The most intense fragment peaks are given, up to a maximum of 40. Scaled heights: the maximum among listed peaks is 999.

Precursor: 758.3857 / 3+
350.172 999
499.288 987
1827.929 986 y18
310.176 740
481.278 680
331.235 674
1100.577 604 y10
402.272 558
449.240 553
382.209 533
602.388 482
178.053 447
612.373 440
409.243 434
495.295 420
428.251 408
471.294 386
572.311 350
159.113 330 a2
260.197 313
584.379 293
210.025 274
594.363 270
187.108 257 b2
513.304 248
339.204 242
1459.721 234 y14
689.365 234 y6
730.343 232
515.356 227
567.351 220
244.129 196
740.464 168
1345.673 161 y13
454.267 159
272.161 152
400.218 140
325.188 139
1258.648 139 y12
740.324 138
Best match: SVTSAPTAVNSSAPADKPLSNMK
Reliability: 90%
Other possibilities: none close
PTMs: none
Formula: C95H161N27O35S
Precursor mass error: -0.7 ppm
Share of listed intensity explained: 19%
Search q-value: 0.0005
Source protein: Poly [ADP-ribose] polymerase 1 (Parp1, P11103)
Neutral mass: 2272.135 Da
Residues the ladder does not order: S1-V2, T3-A5, P6-V9, S12-A13, P14-K17, P18-K23

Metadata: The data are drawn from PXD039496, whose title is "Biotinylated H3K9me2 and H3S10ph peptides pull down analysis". The analysed material came from Mus musculus. Conditions of this sample: strain: EGFP-SSC cell line; material: spermatogonial stem cell lysate; time: 48 h differentiation co-culture; extract: biotin-streptavidin peptide pull-down, on-bead digest. The sample was digested using trypsin. Spectra were acquired on Orbitrap Fusion Lumos. Charge deconvolution was applied to those fragments whose charge was readable.